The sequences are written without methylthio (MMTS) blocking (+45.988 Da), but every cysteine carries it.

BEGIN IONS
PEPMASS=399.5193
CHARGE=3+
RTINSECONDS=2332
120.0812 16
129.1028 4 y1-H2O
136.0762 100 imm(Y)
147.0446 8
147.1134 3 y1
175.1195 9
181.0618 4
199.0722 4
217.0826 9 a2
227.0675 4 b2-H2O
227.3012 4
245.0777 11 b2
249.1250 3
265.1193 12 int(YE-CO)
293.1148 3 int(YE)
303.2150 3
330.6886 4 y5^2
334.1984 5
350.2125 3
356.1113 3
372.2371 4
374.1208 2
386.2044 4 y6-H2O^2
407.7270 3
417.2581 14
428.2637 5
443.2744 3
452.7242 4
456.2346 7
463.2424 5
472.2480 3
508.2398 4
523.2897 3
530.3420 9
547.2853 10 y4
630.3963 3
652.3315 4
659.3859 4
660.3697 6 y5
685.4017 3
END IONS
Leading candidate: EDYEIDREK
Confidence: 0.95
Modifications: none; Calculated mass: 1195.5357 Da; Bonds covered: 4 of 8; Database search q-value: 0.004; Order not shown by the fragments: E1-D2, Y3-E4, D6-E8

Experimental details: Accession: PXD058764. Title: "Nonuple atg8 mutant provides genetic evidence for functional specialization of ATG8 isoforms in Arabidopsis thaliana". The sample was prepared from Arabidopsis thaliana. Conditions of this sample: strain: Col-0; material: seedlings, 7-day-old; extract: streptavidin pull-down of biotinylated proteins, on-bead trypsin digest. The enzyme used for digestion was trypsin. Tandem mass spectra were obtained on Orbitrap Exploris 480 by means of HCD fragmentation.